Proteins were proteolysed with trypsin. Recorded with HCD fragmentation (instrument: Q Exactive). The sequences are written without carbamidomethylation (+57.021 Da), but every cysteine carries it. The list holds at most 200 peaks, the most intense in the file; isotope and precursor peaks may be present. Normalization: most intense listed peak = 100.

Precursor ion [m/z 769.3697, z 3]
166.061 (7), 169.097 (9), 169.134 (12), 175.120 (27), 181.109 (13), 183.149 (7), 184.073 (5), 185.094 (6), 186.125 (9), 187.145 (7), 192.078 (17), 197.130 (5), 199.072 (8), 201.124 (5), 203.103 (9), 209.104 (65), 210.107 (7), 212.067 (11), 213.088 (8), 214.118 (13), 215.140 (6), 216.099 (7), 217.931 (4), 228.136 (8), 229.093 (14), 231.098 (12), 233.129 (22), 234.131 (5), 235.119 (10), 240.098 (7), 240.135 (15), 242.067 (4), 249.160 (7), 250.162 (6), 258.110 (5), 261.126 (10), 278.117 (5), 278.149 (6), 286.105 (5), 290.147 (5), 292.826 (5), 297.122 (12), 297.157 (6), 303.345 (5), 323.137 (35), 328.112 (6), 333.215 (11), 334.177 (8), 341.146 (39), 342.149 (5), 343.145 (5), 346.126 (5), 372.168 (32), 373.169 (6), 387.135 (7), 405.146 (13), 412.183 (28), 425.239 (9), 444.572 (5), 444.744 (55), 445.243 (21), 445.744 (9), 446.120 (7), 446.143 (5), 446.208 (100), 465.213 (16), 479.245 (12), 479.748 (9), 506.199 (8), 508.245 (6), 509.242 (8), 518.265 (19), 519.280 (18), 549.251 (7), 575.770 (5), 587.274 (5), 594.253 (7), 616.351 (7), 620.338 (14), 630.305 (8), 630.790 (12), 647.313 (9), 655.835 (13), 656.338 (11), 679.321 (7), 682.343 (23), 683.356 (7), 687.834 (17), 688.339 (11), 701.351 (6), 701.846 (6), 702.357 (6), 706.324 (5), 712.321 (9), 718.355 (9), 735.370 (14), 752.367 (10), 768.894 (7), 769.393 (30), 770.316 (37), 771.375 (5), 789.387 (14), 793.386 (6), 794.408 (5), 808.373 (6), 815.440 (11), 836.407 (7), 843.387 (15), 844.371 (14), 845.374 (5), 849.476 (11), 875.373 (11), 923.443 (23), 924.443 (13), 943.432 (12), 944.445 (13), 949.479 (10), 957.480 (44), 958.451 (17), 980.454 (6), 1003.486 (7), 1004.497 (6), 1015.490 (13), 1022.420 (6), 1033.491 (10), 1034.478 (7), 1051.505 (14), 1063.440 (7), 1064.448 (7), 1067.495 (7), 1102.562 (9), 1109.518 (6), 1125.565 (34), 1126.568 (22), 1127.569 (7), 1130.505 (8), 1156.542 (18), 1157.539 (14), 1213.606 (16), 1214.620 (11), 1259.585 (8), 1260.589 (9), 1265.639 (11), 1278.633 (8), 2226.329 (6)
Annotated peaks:
- y1+, 175.120
- y5+, 519.280
- y6+, 620.338
- y7+, 735.370
- y8+, 836.407
- y9+, 923.443
- y10+, 1051.505
- y13++, 682.343
- y15++, 789.387
- b7+, 844.371
- b8+, 943.432
- b10+, 1156.542
- y10-H2O+, 1033.491
- y10-NH3+, 1034.478
- b6-NH3+, 712.321
- b7+ isotope, 845.374
- y9+ isotope, 924.443
- b10+ isotope, 1157.539
Interpretation: MSQERPDVVNVQSTDTTVSGR, almost certain
Modified residues: none
Calculated monoisotopic mass: 2305.0968 Da
Precursor mass error: -4.1 ppm
Matched intensity: 14%
Backbone bonds with an ion: 11 of 20
Order not fixed by the main ion series: M1-P6, V9-N10, T17-G20